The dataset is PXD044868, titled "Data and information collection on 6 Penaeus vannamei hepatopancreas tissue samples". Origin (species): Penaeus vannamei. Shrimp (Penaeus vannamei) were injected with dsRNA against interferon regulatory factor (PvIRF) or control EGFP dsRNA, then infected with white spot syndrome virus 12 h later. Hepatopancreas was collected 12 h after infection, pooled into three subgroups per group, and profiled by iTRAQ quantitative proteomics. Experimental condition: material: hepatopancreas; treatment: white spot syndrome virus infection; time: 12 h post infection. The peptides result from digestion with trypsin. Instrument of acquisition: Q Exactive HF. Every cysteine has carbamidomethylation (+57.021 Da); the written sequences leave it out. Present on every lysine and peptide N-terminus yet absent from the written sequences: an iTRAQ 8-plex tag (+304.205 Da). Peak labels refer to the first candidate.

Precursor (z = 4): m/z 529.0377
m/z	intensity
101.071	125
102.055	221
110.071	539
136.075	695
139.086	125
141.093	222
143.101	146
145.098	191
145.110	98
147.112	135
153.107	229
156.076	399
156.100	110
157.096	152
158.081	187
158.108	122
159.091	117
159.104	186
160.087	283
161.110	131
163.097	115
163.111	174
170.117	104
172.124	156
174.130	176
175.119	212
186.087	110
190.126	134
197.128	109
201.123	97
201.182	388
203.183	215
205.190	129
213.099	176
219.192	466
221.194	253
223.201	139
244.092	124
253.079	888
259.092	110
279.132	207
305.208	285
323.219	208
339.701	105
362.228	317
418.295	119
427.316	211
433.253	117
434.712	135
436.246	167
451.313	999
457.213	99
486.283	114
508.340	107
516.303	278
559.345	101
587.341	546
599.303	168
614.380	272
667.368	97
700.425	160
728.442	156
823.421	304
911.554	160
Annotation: y1+ = 451.313, y2+ = 614.380, b1+ = 362.228, b3+ = 516.303, b4+ = 587.341, b5+ = 700.425, a4+ = 559.345, Imm-Q = 101.071, Imm-E = 102.055, Imm-Y = 136.075, intact tag = 305.208
Best hit: GPGALGQQDLEEYK
Confidence: high
Formula: C79[13C]14H149N23[15N]2O30
Monoisotopic mass: 2112.1313 Da
Matched intensity: 28%
Organism: Penaeus vannamei
Observed mass: 2112.122 Da
Order taken from the database: P2-G3, G6-E12